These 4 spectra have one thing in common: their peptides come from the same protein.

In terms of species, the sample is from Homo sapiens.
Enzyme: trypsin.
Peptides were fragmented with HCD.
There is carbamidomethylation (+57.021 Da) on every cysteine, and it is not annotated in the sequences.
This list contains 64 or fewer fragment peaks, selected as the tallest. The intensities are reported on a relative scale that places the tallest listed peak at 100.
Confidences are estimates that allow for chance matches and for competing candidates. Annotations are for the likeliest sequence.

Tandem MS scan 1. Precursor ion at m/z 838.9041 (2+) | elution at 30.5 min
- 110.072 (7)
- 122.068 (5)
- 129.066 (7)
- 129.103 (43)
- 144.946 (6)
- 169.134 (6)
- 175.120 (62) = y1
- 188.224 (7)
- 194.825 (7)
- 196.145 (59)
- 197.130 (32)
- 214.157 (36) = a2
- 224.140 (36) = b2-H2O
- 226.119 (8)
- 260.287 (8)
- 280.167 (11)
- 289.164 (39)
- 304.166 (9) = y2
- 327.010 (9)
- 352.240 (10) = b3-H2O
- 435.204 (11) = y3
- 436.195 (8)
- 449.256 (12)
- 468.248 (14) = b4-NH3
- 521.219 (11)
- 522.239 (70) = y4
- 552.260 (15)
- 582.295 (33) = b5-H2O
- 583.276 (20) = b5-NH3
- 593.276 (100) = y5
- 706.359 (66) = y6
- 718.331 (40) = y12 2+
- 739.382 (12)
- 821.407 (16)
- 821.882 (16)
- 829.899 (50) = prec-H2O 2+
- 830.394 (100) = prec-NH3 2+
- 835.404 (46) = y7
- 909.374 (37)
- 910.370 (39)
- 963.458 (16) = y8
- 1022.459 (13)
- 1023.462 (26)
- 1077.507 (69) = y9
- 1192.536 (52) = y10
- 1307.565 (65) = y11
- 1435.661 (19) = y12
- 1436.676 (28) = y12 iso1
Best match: QIKDDNQEIASMER (0.99)

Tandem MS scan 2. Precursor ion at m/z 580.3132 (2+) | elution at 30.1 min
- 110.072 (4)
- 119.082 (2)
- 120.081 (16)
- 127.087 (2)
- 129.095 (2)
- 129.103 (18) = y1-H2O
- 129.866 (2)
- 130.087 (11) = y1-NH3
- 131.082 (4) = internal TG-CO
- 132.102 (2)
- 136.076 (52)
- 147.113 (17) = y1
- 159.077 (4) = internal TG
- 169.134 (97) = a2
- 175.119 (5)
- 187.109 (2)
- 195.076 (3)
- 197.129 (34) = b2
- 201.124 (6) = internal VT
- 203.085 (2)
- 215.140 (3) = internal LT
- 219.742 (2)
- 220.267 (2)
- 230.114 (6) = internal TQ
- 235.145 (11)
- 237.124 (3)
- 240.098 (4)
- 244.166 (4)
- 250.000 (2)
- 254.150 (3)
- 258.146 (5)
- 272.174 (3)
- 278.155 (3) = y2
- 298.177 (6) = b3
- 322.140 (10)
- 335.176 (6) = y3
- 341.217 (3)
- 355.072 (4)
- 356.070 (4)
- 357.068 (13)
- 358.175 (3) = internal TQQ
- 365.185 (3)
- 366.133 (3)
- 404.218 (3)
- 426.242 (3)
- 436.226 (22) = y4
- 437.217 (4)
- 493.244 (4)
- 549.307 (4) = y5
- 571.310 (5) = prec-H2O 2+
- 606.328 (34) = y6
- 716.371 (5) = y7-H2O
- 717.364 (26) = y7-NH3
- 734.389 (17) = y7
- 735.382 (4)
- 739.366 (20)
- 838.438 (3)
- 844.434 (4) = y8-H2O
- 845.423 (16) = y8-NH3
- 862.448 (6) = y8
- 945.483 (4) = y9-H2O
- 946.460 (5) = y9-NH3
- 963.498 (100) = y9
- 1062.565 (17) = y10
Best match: PVTQQGLTGMK (0.99)

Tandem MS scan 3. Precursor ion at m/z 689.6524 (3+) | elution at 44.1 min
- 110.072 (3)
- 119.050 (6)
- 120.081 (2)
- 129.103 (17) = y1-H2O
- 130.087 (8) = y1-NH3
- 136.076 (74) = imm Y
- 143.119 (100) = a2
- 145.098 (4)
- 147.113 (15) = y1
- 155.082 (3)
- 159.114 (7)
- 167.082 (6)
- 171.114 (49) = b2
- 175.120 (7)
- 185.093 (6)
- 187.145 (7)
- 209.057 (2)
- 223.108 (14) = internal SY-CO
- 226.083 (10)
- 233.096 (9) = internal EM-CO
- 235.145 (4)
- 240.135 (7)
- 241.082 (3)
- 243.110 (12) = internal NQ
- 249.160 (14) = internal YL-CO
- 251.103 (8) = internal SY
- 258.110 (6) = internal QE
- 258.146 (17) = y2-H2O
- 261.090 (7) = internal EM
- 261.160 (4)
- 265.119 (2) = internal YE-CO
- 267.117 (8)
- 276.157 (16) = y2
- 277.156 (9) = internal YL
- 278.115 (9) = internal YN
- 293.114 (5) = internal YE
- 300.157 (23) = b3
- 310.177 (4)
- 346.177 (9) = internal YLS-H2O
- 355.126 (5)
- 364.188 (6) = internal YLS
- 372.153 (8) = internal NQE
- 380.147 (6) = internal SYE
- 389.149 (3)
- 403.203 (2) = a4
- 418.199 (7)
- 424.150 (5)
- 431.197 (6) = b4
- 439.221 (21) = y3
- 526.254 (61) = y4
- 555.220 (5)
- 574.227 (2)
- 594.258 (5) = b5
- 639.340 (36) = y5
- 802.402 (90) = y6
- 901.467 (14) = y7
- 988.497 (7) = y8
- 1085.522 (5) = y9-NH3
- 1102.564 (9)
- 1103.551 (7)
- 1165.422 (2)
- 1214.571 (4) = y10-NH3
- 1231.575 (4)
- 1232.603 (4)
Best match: GIEMYNQENSVYLSYEK (0.99)

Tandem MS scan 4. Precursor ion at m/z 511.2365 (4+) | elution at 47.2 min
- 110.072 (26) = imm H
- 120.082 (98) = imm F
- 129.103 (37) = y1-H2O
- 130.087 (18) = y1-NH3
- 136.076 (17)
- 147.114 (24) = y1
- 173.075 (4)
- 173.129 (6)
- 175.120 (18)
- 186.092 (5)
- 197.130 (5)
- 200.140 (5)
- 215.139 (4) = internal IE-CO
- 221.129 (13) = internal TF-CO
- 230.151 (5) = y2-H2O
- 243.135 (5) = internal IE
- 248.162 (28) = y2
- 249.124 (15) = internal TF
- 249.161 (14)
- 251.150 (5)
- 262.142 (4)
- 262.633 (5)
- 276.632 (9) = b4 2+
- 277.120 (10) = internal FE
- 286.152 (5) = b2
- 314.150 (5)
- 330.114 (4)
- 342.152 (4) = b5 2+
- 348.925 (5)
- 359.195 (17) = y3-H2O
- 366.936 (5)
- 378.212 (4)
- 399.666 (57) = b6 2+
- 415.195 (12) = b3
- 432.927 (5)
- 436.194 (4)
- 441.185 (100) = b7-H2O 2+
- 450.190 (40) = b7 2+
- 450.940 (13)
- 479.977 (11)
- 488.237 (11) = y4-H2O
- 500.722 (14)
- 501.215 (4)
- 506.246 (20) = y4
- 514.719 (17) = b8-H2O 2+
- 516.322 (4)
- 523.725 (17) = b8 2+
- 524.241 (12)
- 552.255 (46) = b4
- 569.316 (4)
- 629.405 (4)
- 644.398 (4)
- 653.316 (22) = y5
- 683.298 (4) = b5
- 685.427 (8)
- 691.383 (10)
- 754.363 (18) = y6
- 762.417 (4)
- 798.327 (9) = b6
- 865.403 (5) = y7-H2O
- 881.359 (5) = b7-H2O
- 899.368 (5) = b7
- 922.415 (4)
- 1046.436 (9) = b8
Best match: REEHMDTFIETFEETK (0.99)

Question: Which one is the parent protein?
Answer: Intraflagellar transport protein 74 homolog (IFT74, Q96LB3).

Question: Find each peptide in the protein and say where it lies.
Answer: PVTQQGLTGMK (71-81), GIEMYNQENSVYLSYEK (118-134), QIKDDNQEIASMER (311-324), REEHMDTFIETFEETK (364-379).

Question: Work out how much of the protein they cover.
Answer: A total of 58 of 600 residues (10%).